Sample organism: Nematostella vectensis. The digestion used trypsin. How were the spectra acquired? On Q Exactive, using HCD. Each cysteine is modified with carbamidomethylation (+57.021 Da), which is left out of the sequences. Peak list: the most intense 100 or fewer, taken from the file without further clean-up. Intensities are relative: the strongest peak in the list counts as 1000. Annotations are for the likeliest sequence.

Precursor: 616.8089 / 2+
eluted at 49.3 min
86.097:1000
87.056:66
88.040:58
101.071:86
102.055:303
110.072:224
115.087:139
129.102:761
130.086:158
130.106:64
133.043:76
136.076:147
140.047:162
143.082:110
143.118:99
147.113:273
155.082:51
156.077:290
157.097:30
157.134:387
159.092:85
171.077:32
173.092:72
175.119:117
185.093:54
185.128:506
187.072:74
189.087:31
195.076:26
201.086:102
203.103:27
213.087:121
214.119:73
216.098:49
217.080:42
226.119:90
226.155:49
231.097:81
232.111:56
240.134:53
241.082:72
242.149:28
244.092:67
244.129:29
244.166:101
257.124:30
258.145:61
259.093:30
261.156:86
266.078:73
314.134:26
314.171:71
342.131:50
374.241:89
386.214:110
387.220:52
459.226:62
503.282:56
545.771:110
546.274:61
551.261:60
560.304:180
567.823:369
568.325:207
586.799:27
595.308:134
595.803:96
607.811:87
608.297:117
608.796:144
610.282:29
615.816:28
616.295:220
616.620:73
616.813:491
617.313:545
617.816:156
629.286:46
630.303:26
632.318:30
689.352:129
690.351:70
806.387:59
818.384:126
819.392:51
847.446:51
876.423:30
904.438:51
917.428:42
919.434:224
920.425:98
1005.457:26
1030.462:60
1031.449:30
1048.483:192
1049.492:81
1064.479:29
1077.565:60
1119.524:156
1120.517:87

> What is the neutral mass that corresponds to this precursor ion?
Neutral mass: 1231.603 Da; formula: (m/z − 1.00728) × 2.

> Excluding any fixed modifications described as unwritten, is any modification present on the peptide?
None to report.

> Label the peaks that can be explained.
147.11 [y1]; 374.24 [y3]; 503.28 [y4]; 560.30 [y5]; 689.35 [y6]; 818.38 [y7]; 919.43 [y8]; 1048.48 [y9]; 1119.52 [y10]; 185.13 [b2]; 314.17 [b3]; 129.10 [y1-H2O]; 130.09 [y1-NH3]; 1030.46 [y9-H2O]; 1031.45 [y9-NH3]; 551.26 [y10-H2O++]; 157.13 [a2]; 607.81 [p-H2O++]; 608.30 [p-NH3++]; 86.10 [Imm-L/I]; 87.06 [Imm-N]; 102.06 [Imm-E]; 130.11 [y1-H2O 13C]; 608.80 [p-NH3++ 13C]; 690.35 [y6 13C]; 819.39 [y7 13C]; 1049.49 [y9 13C]

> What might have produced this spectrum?
IAETEEGENIK
How sure: 90%

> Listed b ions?
b2 and b3.

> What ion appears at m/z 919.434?
Assignment for m/z 919.434: y8, i.e. the last 8 residues (TEEGENIK), charge 1+.

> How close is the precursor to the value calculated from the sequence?
Error in ppm: +8.1 (calculated m/z 616.8039).

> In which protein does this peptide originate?
Golgi apparatus protein 1 (NEMVEDRAFT_v1g81294, A7RHA9), residues 698 to 708.